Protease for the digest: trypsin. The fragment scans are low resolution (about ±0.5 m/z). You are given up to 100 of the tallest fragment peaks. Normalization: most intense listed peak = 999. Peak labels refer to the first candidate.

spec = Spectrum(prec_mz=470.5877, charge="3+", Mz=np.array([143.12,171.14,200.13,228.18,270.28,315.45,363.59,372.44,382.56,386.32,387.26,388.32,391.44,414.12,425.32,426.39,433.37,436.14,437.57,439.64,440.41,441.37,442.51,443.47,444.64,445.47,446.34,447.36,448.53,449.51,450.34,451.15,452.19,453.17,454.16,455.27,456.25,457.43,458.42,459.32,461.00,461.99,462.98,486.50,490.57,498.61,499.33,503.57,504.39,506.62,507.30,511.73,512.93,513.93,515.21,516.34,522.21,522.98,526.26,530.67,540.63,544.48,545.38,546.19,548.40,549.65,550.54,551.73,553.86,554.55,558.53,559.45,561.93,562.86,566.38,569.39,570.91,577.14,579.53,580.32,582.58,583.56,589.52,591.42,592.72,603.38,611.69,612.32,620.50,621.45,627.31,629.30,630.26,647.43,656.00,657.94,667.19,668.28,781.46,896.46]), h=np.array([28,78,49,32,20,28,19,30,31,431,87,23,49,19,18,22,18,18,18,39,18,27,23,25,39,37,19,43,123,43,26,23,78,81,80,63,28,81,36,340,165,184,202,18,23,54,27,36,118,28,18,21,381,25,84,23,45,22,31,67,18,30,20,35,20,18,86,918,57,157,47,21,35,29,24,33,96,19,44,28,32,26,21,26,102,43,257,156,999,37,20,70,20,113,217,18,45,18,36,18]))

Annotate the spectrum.
  386.32 y3 +PNR
  515.21 y4 +E
  629.30 y5 +N
  570.91 y10 2+
  620.50 y11 2+ +V
  656.00 y12 2+ +A
  171.14 b2 +VA
  270.28 b3 +V
  566.38 b6 +KPA
  781.46 b8 +TN
  448.53 b9 2+ +N
  512.93 b10 2+ +E
  612.32 y5-NH3
  143.12 a2
  387.26 y3 isotope
  516.34 y4 isotope
  630.26 y5 isotope

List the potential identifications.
{"VAVKPATNNEPNR": "99%"}

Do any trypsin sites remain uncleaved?
No missed cleavages.